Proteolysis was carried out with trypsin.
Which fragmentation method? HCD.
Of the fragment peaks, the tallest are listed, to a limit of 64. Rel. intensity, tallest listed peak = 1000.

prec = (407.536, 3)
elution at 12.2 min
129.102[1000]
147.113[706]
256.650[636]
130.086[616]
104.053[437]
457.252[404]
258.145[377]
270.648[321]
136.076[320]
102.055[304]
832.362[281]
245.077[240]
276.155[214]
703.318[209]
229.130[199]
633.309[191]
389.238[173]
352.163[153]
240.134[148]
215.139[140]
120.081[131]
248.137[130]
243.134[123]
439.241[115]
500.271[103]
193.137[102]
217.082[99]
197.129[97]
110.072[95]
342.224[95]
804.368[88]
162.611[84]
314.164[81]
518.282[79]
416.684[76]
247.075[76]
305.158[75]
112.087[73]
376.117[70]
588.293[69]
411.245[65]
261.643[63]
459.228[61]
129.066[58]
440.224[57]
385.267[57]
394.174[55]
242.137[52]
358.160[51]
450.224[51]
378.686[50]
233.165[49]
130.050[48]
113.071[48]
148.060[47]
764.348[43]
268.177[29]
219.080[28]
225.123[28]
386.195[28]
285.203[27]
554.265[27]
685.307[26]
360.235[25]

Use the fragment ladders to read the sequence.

In neutral form, the 3+ precursor at m/z 407.536 has a mass of 1219.586 Da.

Take water plus a proton (19.018) as the start and read the y series from the C-terminus:
y1 147.113: +128.095 = K
y2 276.155: +129.042 = E
y3 389.238: +113.083 = L/I
y4 518.282: +129.044 = E
y5 633.309: +115.027 = D
y6 764.348: +131.039 = M
Step from the final y ion to the whole peptide (MH+): 456.25 = a gap that this step does not resolve

We read the b series from the N-terminus, starting from a proton (1.007):
b2 285.203: +284.196 = a gap that fits K + R (order open)
b3 342.224: +57.021 = G
b4 457.252: +115.028 = D
b5 588.293: +131.041 = M
b6 703.318: +115.025 = D
b7 832.362: +129.044 = E
Spacing between the final b ion and MH+ minus water: 370.22 = a gap that this step does not resolve

Combined: [284.196]GDMDELEK. These steps give only the mass of each gap. Each L may be isoleucine.

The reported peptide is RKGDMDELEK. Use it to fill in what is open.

284.196 Da is RK, whose residues add up to 284.196.
The whole peptide comes to 1219.587 Da, against 1219.586 measured.

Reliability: 99%
Annotated peaks: y1-H2O at 129.102; y1 at 147.113; y1-NH3 at 130.086; imm M at 104.053; b4 at 457.252; y2-H2O at 258.145; imm E at 102.055; b7 at 832.362; int DE at 245.077; y2 at 276.155; b6 at 703.318; b4++ at 229.130; y5 at 633.309; y3 at 389.238; b6++ at 352.163; int EL-CO at 215.139; int EL at 243.134; b4-H2O at 439.241; y4-H2O at 500.271; int DE-CO at 217.082; b3 at 342.224; a7 at 804.368; b3-H2O++ at 162.611; y4 at 518.282; b7++ at 416.684; int DM at 247.075; imm R-NH3 at 112.087; int MDE at 376.117; b5 at 588.293; b4-NH3 at 440.224; int DEL at 358.160; y6 at 764.348; b2-NH3 at 268.177; int DM-CO at 219.080; int EL-H2O at 225.123; b2 at 285.203; b6-H2O at 685.307